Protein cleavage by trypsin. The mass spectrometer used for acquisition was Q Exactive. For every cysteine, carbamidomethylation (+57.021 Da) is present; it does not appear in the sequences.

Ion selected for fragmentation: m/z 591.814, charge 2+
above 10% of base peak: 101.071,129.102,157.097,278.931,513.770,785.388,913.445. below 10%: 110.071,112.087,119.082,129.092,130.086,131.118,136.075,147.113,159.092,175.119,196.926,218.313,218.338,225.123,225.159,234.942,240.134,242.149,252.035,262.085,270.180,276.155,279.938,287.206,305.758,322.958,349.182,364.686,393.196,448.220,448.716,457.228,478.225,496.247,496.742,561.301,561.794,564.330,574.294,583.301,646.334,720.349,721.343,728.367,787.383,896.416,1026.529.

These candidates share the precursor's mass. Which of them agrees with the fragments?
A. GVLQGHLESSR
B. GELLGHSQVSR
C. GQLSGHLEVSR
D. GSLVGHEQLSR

A

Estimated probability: 99%
Identified fragments: y1 = 175.119, y3 = 349.182, y4 = 478.225, y6 = 728.367, y6++ = 364.686, y7 = 785.388, y7++ = 393.196, y8 = 913.445, y8++ = 457.228, y9 = 1026.529, y9++ = 513.770, b2 = 157.097, b3 = 270.180, y8-NH3 = 896.416, y8-H2O++ = 448.220, y8-NH3++ = 448.716, b10-NH3++ = 496.247, a2 = 129.102, parent-NH3++ = 583.301, LQ internal = 242.149, imm(Q) = 101.071, imm(H) = 110.071, imm(R-NH3) = 112.087